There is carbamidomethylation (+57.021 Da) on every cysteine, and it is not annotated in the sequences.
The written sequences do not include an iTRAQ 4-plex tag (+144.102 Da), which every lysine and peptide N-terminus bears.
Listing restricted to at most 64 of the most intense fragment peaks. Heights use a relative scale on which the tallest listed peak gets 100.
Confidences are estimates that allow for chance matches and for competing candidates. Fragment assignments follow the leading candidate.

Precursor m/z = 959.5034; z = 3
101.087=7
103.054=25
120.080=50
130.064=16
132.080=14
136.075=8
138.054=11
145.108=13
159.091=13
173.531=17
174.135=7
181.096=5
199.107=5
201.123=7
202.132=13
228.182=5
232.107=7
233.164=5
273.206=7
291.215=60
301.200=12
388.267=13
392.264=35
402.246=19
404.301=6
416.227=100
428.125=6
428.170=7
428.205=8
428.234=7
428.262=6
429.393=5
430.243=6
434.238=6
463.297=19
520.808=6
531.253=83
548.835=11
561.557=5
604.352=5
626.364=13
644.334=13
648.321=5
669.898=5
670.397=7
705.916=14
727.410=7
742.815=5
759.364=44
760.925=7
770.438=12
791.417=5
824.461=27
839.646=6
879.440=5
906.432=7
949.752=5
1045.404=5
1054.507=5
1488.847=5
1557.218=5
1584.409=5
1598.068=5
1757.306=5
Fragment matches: y1 +K 291.215, y2 +T 392.264, y3 +A 463.297, y4 +Y 626.364, y5 +T 727.410, y6 +P 824.461, y7²⁺ +K 548.835, y9²⁺ +IE 669.898, b1 +G 202.132, b2 +V 301.200, b3 +D 416.227, b4 +D 531.253, b5 +L 644.334, b6 +D 759.364, b7 +F 906.432, y8-H2O²⁺ 604.352, y11-H2O²⁺ 760.925, a1 174.135, a2 273.206, int. PT-H2O 181.096, int. PT 199.107, int. EK 402.246, imm. F 120.080, imm. Y 136.075, tag ion 145.108, y9²⁺ iso1 670.397
Leading candidate: GVDDLDFFIGDEAIEKPTYATK - 99%
PTMs: only the fixed ones
Chemical formula: C123[13C]9H202N27[15N]3O41
Precursor mass error: +0.9 ppm
Share of listed intensity explained: 66%
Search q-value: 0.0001
Source protein: Actin-related protein 3 (ACTR3, P61158)
Protein's organism: Homo sapiens
Residues whose order the peaks leave open: F8-A13, I14-E15

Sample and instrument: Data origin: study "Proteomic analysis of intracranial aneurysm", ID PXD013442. The sample was obtained from Homo sapiens. Recorded for this sample: material: brain vessel tissue; groups in itraq mix: control and three intracranial aneurysm subgroups (pooled). Protease used: trypsin. Note that the data were acquired on LTQ Orbitrap with HCD fragmentation.